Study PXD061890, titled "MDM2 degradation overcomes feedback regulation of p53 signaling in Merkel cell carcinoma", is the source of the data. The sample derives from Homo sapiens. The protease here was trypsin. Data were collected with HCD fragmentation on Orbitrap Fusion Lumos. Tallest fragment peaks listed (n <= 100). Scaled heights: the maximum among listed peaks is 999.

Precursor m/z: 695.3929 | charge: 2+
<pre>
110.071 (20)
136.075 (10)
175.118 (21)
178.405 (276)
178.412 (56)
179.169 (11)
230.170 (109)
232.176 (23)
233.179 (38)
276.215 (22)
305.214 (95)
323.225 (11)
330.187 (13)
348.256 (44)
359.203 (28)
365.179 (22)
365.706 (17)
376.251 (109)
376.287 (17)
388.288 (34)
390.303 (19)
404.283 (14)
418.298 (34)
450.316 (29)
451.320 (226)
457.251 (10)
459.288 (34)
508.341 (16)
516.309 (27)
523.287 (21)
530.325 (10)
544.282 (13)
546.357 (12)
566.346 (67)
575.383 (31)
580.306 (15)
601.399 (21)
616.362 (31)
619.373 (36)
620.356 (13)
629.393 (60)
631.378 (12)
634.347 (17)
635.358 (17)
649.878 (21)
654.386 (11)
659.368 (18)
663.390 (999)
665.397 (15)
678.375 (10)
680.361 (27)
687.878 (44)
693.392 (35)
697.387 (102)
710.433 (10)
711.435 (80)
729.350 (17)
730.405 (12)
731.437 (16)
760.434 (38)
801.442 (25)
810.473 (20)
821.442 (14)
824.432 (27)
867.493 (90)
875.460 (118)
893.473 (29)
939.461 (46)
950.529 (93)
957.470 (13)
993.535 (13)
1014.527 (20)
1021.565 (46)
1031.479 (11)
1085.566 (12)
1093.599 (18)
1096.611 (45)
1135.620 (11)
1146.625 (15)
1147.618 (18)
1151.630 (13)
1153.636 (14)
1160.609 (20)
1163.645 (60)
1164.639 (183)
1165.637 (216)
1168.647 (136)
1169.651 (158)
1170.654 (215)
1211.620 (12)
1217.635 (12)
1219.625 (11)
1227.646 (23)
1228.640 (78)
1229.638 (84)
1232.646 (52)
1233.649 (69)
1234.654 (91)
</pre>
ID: (+304.21)-AM(+15.99)GIMDK(+304.21), probability 99%
Modifications: a TMTpro tag on the N-terminus, oxidation on M2 and a TMTpro tag on K7 | Theoretical neutral mass: 1388.7653 Da | Error: +4.3 ppm | Bonds covered: 6 of 6 | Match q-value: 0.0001 | Taxon: Homo sapiens | Measured neutral mass: 1388.771 Da | Order not shown by the fragments: none
Fragment matches: {"305.214": "tag ion", "348.256": "a1", "376.251": "b1", "451.320": "y1", "459.288": "b2-CH4SO", "516.309": "b3-CH4SO", "523.287": "b2", "566.346": "y2", "580.306": "b3", "629.393": "b4-CH4SO", "663.390": "precursor-CH4SO²⁺", "665.397": "a4", "680.361": "y3-NH3", "693.392": "b4", "697.387": "y3", "760.434": "b5-CH4SO", "810.473": "y4", "824.432": "b5", "867.493": "y5", "875.460": "b6-CH4SO", "939.461": "b6", "950.529": "y6-CH4SO", "1014.527": "y6"}